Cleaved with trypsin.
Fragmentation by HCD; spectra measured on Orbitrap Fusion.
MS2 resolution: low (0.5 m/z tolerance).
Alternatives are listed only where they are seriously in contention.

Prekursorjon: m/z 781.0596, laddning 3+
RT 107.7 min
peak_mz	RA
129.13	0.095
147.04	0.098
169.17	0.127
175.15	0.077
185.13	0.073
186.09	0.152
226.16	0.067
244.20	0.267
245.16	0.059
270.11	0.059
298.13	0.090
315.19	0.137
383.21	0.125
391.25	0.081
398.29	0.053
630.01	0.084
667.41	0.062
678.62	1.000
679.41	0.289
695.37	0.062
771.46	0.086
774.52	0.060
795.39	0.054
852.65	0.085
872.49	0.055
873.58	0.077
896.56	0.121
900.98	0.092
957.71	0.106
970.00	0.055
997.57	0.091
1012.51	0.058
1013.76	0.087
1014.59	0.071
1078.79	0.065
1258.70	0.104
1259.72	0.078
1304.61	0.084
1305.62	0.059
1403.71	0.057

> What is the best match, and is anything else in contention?
ANELLFLHVYEFDEVMFPK (0.99)

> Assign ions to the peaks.
129.13 is y1-H2O, 147.04 is y1, 169.17 is b2-NH3, 186.09 is b2, 226.16 is y2-H2O, 244.20 is y2, 298.13 is b3-NH3, 315.19 is b3, 391.25 is y3, 900.98 is y14++, 957.71 is y15++, 1012.51 is y8, 1013.76 is y16++, 1078.79 is y17++, 1304.61 is y10, 1305.62 is y10 M+1, 1403.71 is y11